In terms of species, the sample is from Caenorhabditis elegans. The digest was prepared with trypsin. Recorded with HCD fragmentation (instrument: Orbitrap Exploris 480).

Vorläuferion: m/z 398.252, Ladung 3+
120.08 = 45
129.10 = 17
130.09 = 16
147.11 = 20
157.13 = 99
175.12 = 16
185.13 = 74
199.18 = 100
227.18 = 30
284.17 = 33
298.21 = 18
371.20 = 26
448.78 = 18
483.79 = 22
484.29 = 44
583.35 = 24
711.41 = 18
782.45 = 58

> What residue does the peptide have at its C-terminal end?
Lysine [K].

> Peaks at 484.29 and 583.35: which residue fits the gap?
Gap: 99.06 | Match: valine (V) | Residue mass: 99.07

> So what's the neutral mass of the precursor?
It is 1191.734 Da, since (m/z − 1.00728) × 3 gives that value.

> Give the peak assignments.
129.10: y1-H2O; 130.09: y1-NH3; 147.11: y1; 157.13: int IA-CO; 185.13: int IA; 199.18: a2; 227.18: b2; 284.17: y2; 298.21: b3; 371.20: y3; 483.79: y9^2+; 484.29: y4; 583.35: y5; 711.41: y6; 782.45: y7

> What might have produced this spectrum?
LIALAQVLSHK
Posterior probability: 99%